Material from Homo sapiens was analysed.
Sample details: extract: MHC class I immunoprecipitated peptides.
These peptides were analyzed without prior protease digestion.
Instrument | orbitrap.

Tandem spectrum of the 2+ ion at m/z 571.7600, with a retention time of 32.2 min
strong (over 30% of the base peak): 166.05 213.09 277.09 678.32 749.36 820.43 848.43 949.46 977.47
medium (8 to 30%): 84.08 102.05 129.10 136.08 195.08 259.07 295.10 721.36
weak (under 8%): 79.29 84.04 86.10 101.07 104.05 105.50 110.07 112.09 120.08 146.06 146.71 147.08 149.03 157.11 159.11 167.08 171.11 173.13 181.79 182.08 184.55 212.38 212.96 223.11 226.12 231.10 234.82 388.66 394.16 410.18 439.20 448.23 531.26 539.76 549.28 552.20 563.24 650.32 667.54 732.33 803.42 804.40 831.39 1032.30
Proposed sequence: RYQTEAVEM(ox)
Conf.: 0.99
Error: -1.7 ppm
Matched intensity: 71%
Bond coverage: 6 of 8
Residues the ladder does not order: R1-Q3
Peak assignments: immonium E-H2O (84.04), immonium Q (101.07), immonium E (102.05), immonium M (104.05), immonium R-NH3 (112.09), immonium Y (136.08), y1 (166.05), AV internal (171.11), y2-CH4SO (231.10), y2-H2O (277.09), y2 (295.10), y3 (394.16), b3 (448.23), p-CH4SO 2+ (539.76), b4 (549.28), a5 (650.32), b5 (678.32), b6-NH3 (732.33), b6 (749.36), a7 (820.43), b7-NH3 (831.39), b7 (848.43), b8 (977.47)